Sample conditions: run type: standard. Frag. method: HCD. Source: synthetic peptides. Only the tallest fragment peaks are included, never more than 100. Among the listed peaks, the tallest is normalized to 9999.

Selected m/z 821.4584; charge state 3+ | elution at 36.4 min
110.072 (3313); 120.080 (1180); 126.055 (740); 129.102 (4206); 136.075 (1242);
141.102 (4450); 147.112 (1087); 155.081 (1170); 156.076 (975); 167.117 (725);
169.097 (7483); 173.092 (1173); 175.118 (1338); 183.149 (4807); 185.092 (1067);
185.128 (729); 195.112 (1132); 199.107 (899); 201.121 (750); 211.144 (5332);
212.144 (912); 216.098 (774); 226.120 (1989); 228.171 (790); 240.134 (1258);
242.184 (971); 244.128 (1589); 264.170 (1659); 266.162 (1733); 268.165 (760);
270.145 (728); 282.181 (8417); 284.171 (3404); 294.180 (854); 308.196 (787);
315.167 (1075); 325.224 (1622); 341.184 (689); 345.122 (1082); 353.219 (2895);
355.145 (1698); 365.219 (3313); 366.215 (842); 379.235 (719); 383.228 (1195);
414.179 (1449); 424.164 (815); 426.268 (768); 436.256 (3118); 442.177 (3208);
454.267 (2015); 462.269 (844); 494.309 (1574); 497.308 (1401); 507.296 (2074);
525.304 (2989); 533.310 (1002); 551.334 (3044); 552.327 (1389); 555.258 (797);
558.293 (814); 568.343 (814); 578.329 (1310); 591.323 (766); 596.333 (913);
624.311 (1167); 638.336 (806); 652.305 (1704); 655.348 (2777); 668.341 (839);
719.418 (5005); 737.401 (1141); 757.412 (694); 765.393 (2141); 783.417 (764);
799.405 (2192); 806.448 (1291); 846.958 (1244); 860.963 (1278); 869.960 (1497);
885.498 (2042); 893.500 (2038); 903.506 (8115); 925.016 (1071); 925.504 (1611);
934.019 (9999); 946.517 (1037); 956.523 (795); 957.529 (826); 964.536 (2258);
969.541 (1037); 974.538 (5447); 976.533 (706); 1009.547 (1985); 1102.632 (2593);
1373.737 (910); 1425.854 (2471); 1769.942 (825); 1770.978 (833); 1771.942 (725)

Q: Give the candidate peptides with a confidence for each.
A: APLATAAPPC[Carbamidomethyl]SPLLKAPSPAGPLHK, near certain, 99%

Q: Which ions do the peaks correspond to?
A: 147.112 y1, 284.171 y2, 494.309 y4, 551.334 y5, 719.418 y7, 806.448 y8, 903.506 y9, 974.538 y10, 1102.632 y11, 1425.854 y14, 885.498 y17^2, 934.019 y18^2, 969.541 y19^2, 169.097 b2, 282.181 b3, 353.219 b4, 454.267 b5, 525.304 b6, 596.333 b7, 956.523 b20^2, 129.102 y1-H2O, 266.162 y2-H2O, 957.529 y10-NH3, 925.016 y18-H2O^2, 925.504 y18-NH3^2, 264.170 b3-H2O, 436.256 b5-H2O, 507.296 b6-H2O, 578.329 b7-H2O, 976.533 b21-NH3^2, 141.102 a2, 325.224 a4, 426.268 a5, 497.308 a6, 568.343 a7, 155.081 int GP, 167.117 int PP-CO, 173.092 int AT, 183.149 int PL-CO, 185.092 int SP, 185.128 int LA, 195.112 int PP, 211.144 int PL, 226.120 int PAG, 240.134 int AAP, 242.184 int LK, 244.128 int ATA, 268.165 int GPL, 315.167 int ATAA, 341.184 int TAAP, 345.122 int PC[Carbamidomethyl]S, 355.145 int PPC[Carbamidomethyl], 383.228 int PLAT, 442.177 int PPC[Carbamidomethyl]S, 555.258 int PC[Carbamidomethyl]SPL, 668.341 int PC[Carbamidomethyl]SPLL, 110.072 immonium H